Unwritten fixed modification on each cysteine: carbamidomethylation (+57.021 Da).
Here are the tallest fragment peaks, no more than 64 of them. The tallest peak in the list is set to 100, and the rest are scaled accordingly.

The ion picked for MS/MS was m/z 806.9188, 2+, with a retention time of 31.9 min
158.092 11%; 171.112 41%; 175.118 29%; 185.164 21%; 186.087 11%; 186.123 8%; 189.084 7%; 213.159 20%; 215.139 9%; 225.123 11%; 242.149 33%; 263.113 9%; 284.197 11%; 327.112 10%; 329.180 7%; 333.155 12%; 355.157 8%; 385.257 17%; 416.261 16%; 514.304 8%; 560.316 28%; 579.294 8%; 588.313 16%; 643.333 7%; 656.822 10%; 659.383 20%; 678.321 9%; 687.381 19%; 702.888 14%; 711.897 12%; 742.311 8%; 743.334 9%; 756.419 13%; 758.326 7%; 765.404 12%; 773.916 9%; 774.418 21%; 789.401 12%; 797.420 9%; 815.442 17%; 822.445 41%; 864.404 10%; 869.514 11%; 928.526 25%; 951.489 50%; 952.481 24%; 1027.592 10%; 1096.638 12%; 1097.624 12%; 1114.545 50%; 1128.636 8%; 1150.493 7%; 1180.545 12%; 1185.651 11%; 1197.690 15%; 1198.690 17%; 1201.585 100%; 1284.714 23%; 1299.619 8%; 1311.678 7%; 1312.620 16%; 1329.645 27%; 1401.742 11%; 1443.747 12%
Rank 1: AVLQSYEYVSQGLR
Probability: 0.99
Modifications: none
Calculated mass: 1611.8257 Da
Backbone bonds with an ion: 9 of 13
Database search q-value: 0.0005
Precursor neutral mass: 1611.823 Da
Order not shown by the fragments: A1-V2, S10-L13
Identified fragments:
158.092 11% y1-NH3; 171.112 41% b2; 175.118 29% y1; 185.164 21% internal VL-CO; 186.087 11% internal QG; 186.123 8% unassigned; 189.084 7% unassigned; 213.159 20% internal VL; 215.139 9% unassigned; 225.123 11% unassigned; 242.149 33% internal LQ; 263.113 9% unassigned; 284.197 11% b3; 327.112 10% unassigned; 329.180 7% internal LQS; 333.155 12% unassigned; 355.157 8% unassigned; 385.257 17% unassigned; 416.261 16% unassigned; 514.304 8% unassigned; 560.316 28% y5; 579.294 8% unassigned; 588.313 16% unassigned; 643.333 7% unassigned; 656.822 10% unassigned; 659.383 20% y6; 678.321 9% unassigned; 687.381 19% unassigned; 702.888 14% unassigned; 711.897 12% unassigned; 742.311 8% unassigned; 743.334 9% unassigned; 756.419 13% unassigned; 758.326 7% unassigned; 765.404 12% unassigned; 773.916 9% unassigned; 774.418 21% unassigned; 789.401 12% unassigned; 797.420 9% unassigned; 815.442 17% unassigned; 822.445 41% y7; 864.404 10% unassigned; 869.514 11% unassigned; 928.526 25% unassigned; 951.489 50% y8; 952.481 24% unassigned; 1027.592 10% unassigned; 1096.638 12% unassigned; 1097.624 12% unassigned; 1114.545 50% y9; 1128.636 8% unassigned; 1150.493 7% unassigned; 1180.545 12% unassigned; 1185.651 11% unassigned; 1197.690 15% unassigned; 1198.690 17% unassigned; 1201.585 100% y10; 1284.714 23% unassigned; 1299.619 8% unassigned; 1311.678 7% unassigned; 1312.620 16% y11-NH3; 1329.645 27% y11; 1401.742 11% unassigned; 1443.747 12% unassigned

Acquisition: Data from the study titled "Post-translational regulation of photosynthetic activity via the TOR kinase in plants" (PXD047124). Organism of origin: Nicotiana benthamiana. The sample: material: leaf; treatment: biotin labelling; time: 30 min; extract: streptavidin enrichment of biotinylated proteins. Protein digestion was performed with trypsin. Measured on Q Exactive (HCD).